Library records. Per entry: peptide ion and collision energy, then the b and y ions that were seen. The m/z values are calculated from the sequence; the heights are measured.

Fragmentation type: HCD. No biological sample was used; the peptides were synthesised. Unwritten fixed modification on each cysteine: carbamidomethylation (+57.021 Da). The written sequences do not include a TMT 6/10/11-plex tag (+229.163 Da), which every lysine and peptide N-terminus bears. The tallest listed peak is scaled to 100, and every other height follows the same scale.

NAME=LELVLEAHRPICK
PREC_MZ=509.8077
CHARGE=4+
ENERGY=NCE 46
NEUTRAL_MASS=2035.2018
#m/e, Height (%), assignment
343.254, 22, b(1)
347.206, 2, y(6)^3+
376.276, 7, y(1)
451.776, 5, y(5)^2+
472.297, 100, b(2)
520.305, 7, y(6)^2+
536.306, 11, y(2)
555.824, 14, y(7)^2+
585.381, 57, b(3)
620.345, 14, y(8)^2+
649.390, 3, y(3)
676.887, 8, y(9)^2+
684.449, 18, b(4)
746.443, 27, y(4)
797.533, 2, b(5)

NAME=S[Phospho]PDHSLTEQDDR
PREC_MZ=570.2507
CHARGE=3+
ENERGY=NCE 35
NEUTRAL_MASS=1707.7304
#m/e, Height (%), assignment
175.119, 100, y(1)
290.146, 97, y(2)
373.657, 91, b(4)^2+
397.169, 41, b(1)
405.173, 10, y(3)
417.173, 70, b(5)^2+
473.715, 8, b(6)^2+
524.239, 4, b(7)^2+
533.231, 26, y(4)
550.752, 9, y(9)^2+
588.760, 4, b(8)^2+
608.265, 4, y(10)^2+
609.248, 52, b(3)
656.792, 6, y(11)^2+
662.274, 34, y(5)
710.303, 9, b(10)^2+
746.307, 12, b(4)
763.322, 87, y(6)
876.406, 43, y(7)
946.423, 5, b(6)
963.438, 45, y(8)

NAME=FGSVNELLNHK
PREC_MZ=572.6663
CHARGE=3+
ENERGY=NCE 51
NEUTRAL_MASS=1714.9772
#m/e, Height (%), assignment
257.171, 11, y(2)^2+
314.192, 1, y(3)^2+
376.276, 70, y(1)
377.239, 22, b(1)
434.260, 32, b(2)
513.335, 19, y(2)
521.292, 100, b(3)
620.361, 38, b(4)
627.378, 7, y(3)
734.403, 55, b(5)
740.462, 2, y(4)
863.446, 20, b(6)
976.530, 1, b(7)

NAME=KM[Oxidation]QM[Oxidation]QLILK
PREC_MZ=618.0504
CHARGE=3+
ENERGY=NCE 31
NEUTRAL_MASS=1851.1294
#m/e, Height (%), assignment
376.276, 60, y(1)
489.360, 100, y(2)
569.312, 40, b(5)^2+
602.444, 80, y(3)
625.854, 60, b(6)^2+
682.396, 40, b(7)^2+
715.528, 40, y(4)
843.586, 20, y(5)

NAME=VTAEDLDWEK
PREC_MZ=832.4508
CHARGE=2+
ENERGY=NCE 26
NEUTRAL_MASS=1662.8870
#m/e, Height (%), assignment
329.239, 49, b(1)
376.276, 38, y(1)
430.286, 17, b(2)
501.323, 13, b(3)
505.318, 13, y(2)
630.366, 18, b(4)
691.398, 100, y(3)
745.393, 53, b(5)
806.425, 11, y(4)
858.477, 8, b(6)
919.509, 31, y(5)
973.504, 62, b(7)
1034.536, 9, y(6)
1159.583, 4, b(8)
1163.578, 6, y(7)
1234.615, 7, y(8)
1288.626, 11, b(9)
1335.663, 21, y(9)

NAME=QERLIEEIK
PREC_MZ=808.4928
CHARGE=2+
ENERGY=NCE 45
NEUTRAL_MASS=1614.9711
#m/e, Height (%), assignment
358.229, 67, b(1)
376.276, 100, y(1)
487.271, 59, b(2)
489.360, 21, y(2)
618.402, 23, y(3)
643.372, 36, b(3)
747.445, 16, y(4)
973.613, 12, y(6)
998.583, 25, b(6)
1127.626, 30, b(7)

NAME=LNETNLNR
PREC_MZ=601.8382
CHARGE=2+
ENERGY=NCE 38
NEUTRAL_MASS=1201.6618
#m/e, Height (%), assignment
175.119, 100, y(1)
289.162, 11, y(2)
343.254, 42, b(1)
402.246, 8, y(3)
457.297, 27, b(2)
516.289, 7, y(4)
586.340, 54, b(3)
617.337, 42, y(5)
687.387, 28, b(4)
746.379, 8, y(6)
801.430, 70, b(5)
860.422, 42, y(7)
914.514, 19, b(6)
1028.557, 29, b(7)

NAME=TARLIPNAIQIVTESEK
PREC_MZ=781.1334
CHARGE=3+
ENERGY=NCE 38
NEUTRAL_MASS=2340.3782
#m/e, Height (%), assignment
279.682, 14, b(3)^2+
331.218, 5, b(1)
336.224, 5, b(4)^2+
376.276, 54, y(1)
392.766, 9, b(5)^2+
402.255, 4, b(2)
441.292, 5, b(6)^2+
461.258, 1, y(6)^2+
498.314, 65, b(7)^2+
505.318, 16, y(2)
533.832, 65, b(8)^2+
558.356, 9, b(3)
590.374, 38, b(9)^2+
592.350, 44, y(3)
654.404, 100, b(10)^2+
671.440, 6, b(4)
710.945, 6, b(11)^2+
721.393, 19, y(4)
784.524, 12, b(5)
822.441, 43, y(5)
875.525, 1, b(14)^2+
921.509, 25, y(6)
995.620, 18, b(7)
1034.593, 9, y(7)
1066.657, 28, b(8)
1179.741, 15, b(9)
1307.800, 8, b(10)
1420.884, 1, b(11)